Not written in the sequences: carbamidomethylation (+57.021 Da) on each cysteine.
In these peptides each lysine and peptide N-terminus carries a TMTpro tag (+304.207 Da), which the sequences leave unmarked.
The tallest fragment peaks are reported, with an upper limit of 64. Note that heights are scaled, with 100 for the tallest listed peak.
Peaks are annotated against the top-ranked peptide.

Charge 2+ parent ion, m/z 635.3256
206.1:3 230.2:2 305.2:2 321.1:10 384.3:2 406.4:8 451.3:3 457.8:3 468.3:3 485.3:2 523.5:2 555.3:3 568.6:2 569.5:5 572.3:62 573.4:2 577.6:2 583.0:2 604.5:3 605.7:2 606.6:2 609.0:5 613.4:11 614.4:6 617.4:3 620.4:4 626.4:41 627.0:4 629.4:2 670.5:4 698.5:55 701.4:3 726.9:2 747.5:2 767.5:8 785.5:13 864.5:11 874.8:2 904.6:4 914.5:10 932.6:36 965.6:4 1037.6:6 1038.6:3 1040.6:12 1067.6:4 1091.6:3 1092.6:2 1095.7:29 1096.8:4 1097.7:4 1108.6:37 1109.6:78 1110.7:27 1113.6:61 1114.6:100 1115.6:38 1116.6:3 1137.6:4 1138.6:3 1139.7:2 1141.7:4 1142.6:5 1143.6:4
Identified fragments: y3 = 485.3; y4 = 572.3; y5 = 701.4; y6 = 864.5; b1 = 406.4; b2 = 569.5; b3 = 698.5; b4 = 785.5; b5 = 932.6; b6 = 1095.7; y2-NH3 = 321.1; y3-NH3 = 468.3; y4-NH3 = 555.3; b4-H2O = 767.5; b5-H2O = 914.5; a3 = 670.5; a5 = 904.6; a6 = 1067.6; precursor-H2O++ = 626.4; y4 13C = 573.4; b6 13C = 1096.8
Leading candidate: TYESFYR
Posterior probability: 0.99
Alternatives: n/a
Mods: only the fixed ones
Calculated mass: 1268.6362 Da
Precursor error: +0.4 ppm
Intensity explained: 40%
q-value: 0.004
Observed mass: 1268.637 Da

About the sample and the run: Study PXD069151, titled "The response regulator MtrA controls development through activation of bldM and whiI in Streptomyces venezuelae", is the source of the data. Species: Streptomyces venezuelae. Sample details: strain: NRRL B-65442; material: mycelium from agar colonies; time: 5 days; mixed channels: wild type and mtrA deletion, each on MYM agar and R2YE agar; genome: NZ_CP018074.1. Protease used: trypsin. The mass spectrometer used was Orbitrap Eclipse, with CID as the fragmentation method. Low-resolution MS/MS; allow 0.5 m/z on fragment masses.